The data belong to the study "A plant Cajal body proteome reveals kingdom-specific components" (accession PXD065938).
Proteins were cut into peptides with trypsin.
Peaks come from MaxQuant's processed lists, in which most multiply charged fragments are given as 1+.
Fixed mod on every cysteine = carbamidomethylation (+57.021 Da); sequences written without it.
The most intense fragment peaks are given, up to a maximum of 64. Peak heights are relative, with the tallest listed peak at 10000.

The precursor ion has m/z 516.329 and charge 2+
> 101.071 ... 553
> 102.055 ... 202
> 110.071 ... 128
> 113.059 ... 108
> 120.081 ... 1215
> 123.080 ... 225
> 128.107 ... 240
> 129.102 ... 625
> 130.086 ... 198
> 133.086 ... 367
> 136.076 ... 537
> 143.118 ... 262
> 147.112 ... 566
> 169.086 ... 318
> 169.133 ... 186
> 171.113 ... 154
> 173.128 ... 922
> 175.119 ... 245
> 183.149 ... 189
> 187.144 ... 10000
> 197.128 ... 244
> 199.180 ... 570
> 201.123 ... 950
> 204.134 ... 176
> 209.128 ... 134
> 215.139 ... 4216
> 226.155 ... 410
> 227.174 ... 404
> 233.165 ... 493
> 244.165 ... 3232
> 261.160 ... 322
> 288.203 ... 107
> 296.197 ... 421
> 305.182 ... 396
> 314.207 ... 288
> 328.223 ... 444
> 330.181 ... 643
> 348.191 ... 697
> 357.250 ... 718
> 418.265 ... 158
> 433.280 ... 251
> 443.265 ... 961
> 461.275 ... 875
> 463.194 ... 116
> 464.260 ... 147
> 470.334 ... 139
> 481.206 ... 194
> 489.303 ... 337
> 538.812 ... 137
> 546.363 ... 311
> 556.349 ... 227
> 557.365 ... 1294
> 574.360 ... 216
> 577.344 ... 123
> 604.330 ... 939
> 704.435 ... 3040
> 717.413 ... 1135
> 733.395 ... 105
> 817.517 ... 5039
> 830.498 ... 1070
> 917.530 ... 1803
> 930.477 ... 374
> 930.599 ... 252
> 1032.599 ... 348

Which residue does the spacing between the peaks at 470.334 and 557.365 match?
The difference is 87.031, which corresponds to serine (S), residue mass 87.032.

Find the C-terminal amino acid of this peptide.
Lysine, symbol K.

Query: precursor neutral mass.
Using (m/z − 1.00728) × 2, the mass is 1030.643 Da.

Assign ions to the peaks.
147.112: y1, 244.165: y2, 357.250: y3, 470.334: y4, 557.365: y5, 704.435: y6, 817.517: y7, 930.599: y8, 215.139: b2, 328.223: b3, 129.102: y1-H2O, 130.086: y1-NH3, 226.155: y2-H2O, 197.128: b2-H2O, 187.144: a2, 173.128: int SI-CO, 199.180: int LL-CO, 201.123: int SI, 227.174: int LL, 233.165: int LF-CO, 261.160: int LF, 296.197: int SIL-H2O, 314.207: int SIL, 330.181: int LFS-H2O, 348.191: int LFS, 461.275: int LLFS, 120.081: immonium F

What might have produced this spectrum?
{"TLLFSILPK": "almost certain, 99%"}

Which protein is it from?
Uncharacterized protein LOC104219958 (LOC104219958, A0A1U7W440, Nicotiana sylvestris), residues 241 to 249; the same sequence is also encoded elsewhere (other genes: 2).

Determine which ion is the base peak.
The annotation at m/z 187.144 is a2, which stands for the first 2 residues (TL), charge 1+, minus CO.

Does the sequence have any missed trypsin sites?
None were missed.